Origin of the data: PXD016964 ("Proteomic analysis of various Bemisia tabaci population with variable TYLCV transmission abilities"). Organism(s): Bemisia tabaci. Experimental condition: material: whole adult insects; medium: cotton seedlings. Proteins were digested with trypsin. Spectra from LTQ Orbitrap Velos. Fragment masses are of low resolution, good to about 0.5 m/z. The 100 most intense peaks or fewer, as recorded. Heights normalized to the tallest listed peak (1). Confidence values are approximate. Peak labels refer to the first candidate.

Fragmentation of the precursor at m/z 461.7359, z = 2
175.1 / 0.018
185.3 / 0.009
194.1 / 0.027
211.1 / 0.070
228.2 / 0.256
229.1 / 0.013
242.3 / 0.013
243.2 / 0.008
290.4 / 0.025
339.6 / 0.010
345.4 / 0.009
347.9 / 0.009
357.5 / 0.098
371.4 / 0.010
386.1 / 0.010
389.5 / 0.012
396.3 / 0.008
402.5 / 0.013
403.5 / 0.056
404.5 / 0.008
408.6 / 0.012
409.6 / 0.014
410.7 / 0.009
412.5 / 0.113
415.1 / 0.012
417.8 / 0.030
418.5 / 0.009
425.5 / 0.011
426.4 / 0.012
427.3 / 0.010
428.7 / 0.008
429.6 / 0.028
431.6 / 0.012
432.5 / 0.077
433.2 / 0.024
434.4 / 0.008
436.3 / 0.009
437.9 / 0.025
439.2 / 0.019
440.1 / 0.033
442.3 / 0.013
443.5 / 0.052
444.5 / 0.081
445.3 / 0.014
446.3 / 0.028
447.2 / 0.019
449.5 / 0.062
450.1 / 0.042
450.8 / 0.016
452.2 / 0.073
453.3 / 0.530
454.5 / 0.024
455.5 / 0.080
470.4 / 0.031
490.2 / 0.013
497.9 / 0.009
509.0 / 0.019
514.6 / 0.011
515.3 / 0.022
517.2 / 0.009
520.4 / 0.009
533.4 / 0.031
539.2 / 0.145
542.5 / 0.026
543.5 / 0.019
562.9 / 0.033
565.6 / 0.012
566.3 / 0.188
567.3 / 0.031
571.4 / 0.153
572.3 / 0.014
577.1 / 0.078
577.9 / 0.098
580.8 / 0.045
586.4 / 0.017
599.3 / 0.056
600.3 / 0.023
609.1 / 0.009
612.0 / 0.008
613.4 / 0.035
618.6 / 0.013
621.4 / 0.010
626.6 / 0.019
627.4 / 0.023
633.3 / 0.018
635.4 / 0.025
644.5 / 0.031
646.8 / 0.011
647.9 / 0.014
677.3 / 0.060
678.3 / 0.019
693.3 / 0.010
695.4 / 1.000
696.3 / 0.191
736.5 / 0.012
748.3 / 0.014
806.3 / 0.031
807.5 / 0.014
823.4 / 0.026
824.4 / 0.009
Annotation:
| m/z | ion |
|---|---|
| 566.3 | y4 |
| 695.4 | y5 +E |
| 823.4 | y6 +Q |
| 412.5 | y6^2 |
| 228.2 | b2 +VQ |
| 470.4 | b4 +EL |
| 677.3 | y5-H2O |
| 806.3 | y6-NH3 |
| 211.1 | b2-NH3 |
| 452.2 | b4-H2O |
| 567.3 | y4+i |
| 696.3 | y5+i |
| 807.5 | y6-NH3+i |
| 824.4 | y6+i |
Top hit: VQELYDR 0.99
Formula: C40H63N11O14 | Intensity explained: 43% | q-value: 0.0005 | From protein: Uncharacterized protein (BEMITA_LOCUS10834, A0A9P0AFZ0) | Location: 827-833 | Species: Bemisia tabaci | Observed mass: 921.457 Da